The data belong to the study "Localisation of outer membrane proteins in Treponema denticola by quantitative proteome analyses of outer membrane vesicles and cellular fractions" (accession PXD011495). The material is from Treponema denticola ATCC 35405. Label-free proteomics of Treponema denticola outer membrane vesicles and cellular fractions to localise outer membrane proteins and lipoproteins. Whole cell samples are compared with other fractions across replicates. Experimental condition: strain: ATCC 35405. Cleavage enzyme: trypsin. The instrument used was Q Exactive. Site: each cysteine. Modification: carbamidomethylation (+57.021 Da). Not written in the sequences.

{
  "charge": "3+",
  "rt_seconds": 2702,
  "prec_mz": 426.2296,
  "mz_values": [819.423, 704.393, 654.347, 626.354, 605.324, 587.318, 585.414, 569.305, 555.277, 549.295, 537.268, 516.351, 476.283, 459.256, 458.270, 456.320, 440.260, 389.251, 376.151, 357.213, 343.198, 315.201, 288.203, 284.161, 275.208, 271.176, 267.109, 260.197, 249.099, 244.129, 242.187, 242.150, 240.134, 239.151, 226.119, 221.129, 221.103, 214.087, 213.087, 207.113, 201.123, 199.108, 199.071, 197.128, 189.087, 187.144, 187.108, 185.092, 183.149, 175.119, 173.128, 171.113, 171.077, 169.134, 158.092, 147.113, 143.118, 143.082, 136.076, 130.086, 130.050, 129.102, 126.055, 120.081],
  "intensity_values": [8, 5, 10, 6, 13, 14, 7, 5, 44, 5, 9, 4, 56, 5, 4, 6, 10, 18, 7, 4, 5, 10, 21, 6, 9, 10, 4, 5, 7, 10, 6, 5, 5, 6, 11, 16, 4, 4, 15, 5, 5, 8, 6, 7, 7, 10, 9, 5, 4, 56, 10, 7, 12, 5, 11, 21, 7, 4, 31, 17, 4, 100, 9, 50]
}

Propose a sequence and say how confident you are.
ESIKDVESTIR
Conf.: high, 99%
Also possible: none

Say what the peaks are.
158.092 → y1-NH3
175.119 → y1
189.087 → a2
199.071 → b2-H2O
271.176 → y2-NH3
288.203 → y2
343.198 → internal-KDV
357.213 → internal-IKD
389.251 → y3
458.270 → y4-H2O
459.256 → y4-NH3
476.283 → y4
555.277 → b5-H2O
587.318 → y5-H2O
605.324 → y5
654.347 → b6-H2O
704.393 → y6
819.423 → y7

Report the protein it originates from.
TraB family protein (TDE_0026, Q73RQ9), residues 30 to 40.

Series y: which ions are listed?
y1, y2, y3, y4, y5, y6 and y7.

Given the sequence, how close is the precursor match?
From the calculated m/z, 426.2296, an error of -0.1 ppm follows.

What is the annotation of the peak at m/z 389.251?
Peak at m/z 389.251, assigned y3: the last 3 residues (TIR), charge 1+.